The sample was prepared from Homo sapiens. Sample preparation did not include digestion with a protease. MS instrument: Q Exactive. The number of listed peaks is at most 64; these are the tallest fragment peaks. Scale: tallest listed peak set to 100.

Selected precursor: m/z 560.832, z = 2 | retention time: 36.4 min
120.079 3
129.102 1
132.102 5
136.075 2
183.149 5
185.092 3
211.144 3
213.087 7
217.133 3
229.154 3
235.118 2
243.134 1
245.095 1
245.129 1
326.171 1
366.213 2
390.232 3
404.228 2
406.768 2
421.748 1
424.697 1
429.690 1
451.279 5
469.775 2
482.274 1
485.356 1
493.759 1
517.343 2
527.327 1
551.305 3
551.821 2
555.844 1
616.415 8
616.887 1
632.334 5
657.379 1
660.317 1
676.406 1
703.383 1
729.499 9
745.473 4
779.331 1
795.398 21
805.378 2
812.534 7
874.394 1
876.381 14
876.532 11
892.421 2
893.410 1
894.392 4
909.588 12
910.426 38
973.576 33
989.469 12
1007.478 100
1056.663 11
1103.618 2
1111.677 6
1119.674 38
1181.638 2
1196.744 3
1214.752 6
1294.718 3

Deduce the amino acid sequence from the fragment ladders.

At charge 2+, a precursor m/z of 560.832 gives a neutral mass of 1119.649 Da.

The y ladder begins at 19.018 (water plus a proton) and is read from the C-terminus:
y1 132.102: +113.084 = L/I
y? 517.343: +385.241 = a gap of unknown composition
y? 616.415: +99.072 = V
y? 729.499: +113.084 = L/I
y? 876.532: +147.033 = M(+15.99)
y? 973.576: +97.044 = P
Last y ion to MH+: 147.08 = F

Putting the steps together: FPM[Oxidation]LV<gap 385.241>L. This is not a full sequence. I and L are not distinguished.

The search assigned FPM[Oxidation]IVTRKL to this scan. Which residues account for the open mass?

385.241: TRK, 385.244 by calculation
Peptide mass: 1119.647 Da (calculated).

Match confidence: firm, 99%
Explained peaks:
| m/z | ion |
|---|---|
| 132.102 | y1 +L |
| 517.343 | y4 +TRK |
| 616.415 | y5 +V |
| 729.499 | y6 +I |
| 876.532 | y7 +M[Oxidation] |
| 973.576 | y8 +P |
| 245.129 | b2 +FP |
| 812.534 | y7-CH4SO |
| 909.588 | y8-CH4SO |
| 217.133 | a2 |
| 551.821 | precursor-H2O++ |
| 120.079 | immonium F |